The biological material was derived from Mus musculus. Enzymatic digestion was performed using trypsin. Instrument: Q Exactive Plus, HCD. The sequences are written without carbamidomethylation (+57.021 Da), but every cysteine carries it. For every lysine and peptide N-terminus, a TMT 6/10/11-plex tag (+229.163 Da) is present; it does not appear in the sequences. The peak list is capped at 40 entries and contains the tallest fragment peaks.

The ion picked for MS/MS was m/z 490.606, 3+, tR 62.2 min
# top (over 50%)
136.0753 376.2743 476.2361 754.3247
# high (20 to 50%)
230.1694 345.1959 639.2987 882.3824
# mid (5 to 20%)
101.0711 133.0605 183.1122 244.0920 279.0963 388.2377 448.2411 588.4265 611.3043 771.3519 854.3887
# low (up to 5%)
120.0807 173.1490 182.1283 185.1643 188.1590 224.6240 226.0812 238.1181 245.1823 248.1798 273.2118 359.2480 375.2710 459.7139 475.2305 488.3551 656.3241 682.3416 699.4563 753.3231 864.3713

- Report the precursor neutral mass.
  First m/z − 1.00728, then × 3: 1468.796 Da.

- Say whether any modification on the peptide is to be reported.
  No, nothing to report.

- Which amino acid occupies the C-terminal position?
  Lysine, K.

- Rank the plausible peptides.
  DMYDQVLK [99%]

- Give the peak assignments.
    101.0711 immonium Q
  136.0753 immonium Y
  230.1694 whole tag
  244.0920 internal-DQ
  245.1823 y2(2+)
  279.0963 internal-YD
  345.1959 b1
  359.2480 y1-NH3
  376.2743 y1
  448.2411 a2
  476.2361 b2
  588.4265 y3
  611.3043 a3
  639.2987 b3
  699.4563 y4-NH3
  754.3247 b4
  854.3887 a5
  864.3713 b5-H2O
  882.3824 b5